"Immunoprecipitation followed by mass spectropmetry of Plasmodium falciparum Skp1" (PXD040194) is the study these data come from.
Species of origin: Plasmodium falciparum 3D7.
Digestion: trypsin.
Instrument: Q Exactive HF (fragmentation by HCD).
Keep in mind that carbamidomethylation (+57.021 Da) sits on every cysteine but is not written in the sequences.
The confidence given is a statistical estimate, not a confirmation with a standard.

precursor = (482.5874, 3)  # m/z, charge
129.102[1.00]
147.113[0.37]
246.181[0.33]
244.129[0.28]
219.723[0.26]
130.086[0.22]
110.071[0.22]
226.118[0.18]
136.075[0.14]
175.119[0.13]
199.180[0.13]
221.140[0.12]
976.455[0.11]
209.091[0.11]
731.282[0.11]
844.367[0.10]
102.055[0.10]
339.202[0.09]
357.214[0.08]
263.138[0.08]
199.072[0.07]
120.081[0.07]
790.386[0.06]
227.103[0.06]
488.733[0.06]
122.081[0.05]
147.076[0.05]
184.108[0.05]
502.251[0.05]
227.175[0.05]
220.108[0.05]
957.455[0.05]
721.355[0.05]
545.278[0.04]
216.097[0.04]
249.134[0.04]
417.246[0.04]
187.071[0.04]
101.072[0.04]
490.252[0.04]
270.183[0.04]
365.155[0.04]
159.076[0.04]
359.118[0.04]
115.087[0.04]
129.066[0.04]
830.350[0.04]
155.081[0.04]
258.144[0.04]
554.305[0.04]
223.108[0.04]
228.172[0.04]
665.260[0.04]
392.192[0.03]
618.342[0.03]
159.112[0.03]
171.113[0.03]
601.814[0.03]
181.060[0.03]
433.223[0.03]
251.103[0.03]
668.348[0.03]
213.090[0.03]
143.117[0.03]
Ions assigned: 147.11: y1 +K; 246.18: y2 +V; 490.25: y4 +ED; 618.34: y5 +K; 790.39: y7 +GD; 976.46: y9 +GE; 488.73: y9^2; 545.28: y10^2 +L; 601.81: y11^2 +L; 244.13: b2 +DK; 357.21: b3 +L; 129.10: y1-H2O; 130.09: y1-NH3; 228.17: y2-H2O; 226.12: b2-H2O; 227.10: b2-NH3; 339.20: b3-H2O; 359.12: internal GEGD; 102.06: immonium E
Best hit: DKLLGEGDKEDVK
ID confidence: very high
Elemental formula: C61H104N16O24
Calculated mass: 1444.7409 Da
Protein: Mature parasite-infected erythrocyte surface antigen (PF3D7_0500800, Q8I492)
Residues: 482-494
Stretches of unproven order: D1-K2, G5-E6, G7-D8, E10-D11